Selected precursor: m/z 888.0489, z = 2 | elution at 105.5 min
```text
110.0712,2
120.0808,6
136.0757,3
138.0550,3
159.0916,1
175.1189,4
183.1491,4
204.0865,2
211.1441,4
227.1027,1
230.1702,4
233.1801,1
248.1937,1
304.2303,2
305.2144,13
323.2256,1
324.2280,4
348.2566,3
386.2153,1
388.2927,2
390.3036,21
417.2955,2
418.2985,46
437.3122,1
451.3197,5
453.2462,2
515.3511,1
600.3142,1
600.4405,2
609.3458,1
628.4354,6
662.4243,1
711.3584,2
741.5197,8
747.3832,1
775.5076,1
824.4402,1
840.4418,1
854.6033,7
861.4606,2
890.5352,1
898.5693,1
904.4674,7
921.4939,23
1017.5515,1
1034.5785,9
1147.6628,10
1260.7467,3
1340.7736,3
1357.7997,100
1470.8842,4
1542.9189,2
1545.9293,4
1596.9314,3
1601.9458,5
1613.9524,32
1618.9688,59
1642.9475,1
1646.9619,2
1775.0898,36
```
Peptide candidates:
  [TMTpro]-LPILLPLGGQFFR 99%
Mods: a TMTpro tag on the N-terminus
Chemical formula: C81[13C]7H140N18[15N]2O18
Monoisotopic mass: 1774.0830 Da
Error: +0.1 ppm
Matched intensity: 67%
Cleavages seen: 8 of 12
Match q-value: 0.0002
Observed mass: 1774.083 Da
Order not shown by the fragments: G8-F12
Identified fragments: 175.1189 y1; 711.3584 y6; 824.4402 y7; 921.4939 y8; 1034.5785 y9; 1147.6628 y10; 1260.7467 y11; 1357.7997 y12; 418.2985 b1; 515.3511 b2; 628.4354 b3; 741.5197 b4; 854.6033 b5; 904.4674 y8-NH3; 1017.5515 y9-NH3; 1340.7736 y12-NH3; 390.3036 a1; 600.4405 a3; 1775.0898 precursor; 183.1491 internal PI-CO; 211.1441 internal PI; 324.2280 internal PIL; 437.3122 internal PILL; 453.2462 internal PLGGQ; 600.3142 internal PLGGQF; 120.0808 imm. F; 305.2144 cleaved tag

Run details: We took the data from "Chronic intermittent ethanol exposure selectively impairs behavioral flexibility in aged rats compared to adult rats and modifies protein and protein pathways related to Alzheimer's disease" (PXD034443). The sample derives from Rattus norvegicus. Sample details: material: hippocampus; time: young adult (8 weeks old at start); tmt mix: ethanol gavage and water gavage rats; fraction: 14. Protein cleavage by trypsin. The instrument in this experiment was Q Exactive HF.